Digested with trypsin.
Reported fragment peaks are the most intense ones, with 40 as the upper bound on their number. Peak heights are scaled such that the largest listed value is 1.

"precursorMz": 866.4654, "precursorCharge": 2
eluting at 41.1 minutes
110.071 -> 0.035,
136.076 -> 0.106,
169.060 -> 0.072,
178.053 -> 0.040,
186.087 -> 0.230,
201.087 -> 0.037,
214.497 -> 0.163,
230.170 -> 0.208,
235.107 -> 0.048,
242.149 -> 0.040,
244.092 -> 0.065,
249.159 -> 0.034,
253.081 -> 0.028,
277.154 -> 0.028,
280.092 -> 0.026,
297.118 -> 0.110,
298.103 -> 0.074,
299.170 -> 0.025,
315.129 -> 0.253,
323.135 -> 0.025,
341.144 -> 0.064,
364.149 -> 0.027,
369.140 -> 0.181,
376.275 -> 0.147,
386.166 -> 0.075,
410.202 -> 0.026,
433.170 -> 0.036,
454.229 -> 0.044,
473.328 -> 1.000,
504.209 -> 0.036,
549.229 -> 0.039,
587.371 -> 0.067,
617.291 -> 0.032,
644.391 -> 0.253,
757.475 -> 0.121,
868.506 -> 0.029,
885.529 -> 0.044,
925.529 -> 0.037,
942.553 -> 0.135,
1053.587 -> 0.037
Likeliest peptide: ANEAYLQGQLGNPK(tmt)
Confidence in the match: high
Modifications: a TMT 6/10/11-plex tag on K14; Elemental formula: C73[13C]4H123N20[15N]O24; Monoisotopic mass: 1730.9154 Da; Mass error: +0.5 ppm; Bonds covered: 11 of 13; Stretches of unproven order: A1-N2, L6-Q7
Peak identities: [(376.275, "y1"), (473.328, "y2"), (587.371, "y3"), (644.391, "y4"), (757.475, "y5"), (885.529, "y6"), (942.553, "y7"), (186.087, "b2"), (315.129, "b3"), (386.166, "b4"), (549.229, "b5"), (868.506, "y6-NH3"), (925.529, "y7-NH3"), (1053.587, "y8-NH3"), (169.060, "b2-NH3"), (297.118, "b3-H2O"), (298.103, "b3-NH3"), (369.140, "b4-NH3"), (201.087, "EA internal"), (235.107, "AY internal"), (242.149, "LQ internal"), (244.092, "NE internal"), (249.159, "YL-CO internal"), (277.154, "YL internal"), (299.170, "LQG internal"), (364.149, "EAY internal"), (136.076, "Imm-Y"), (230.170, "tag ion")]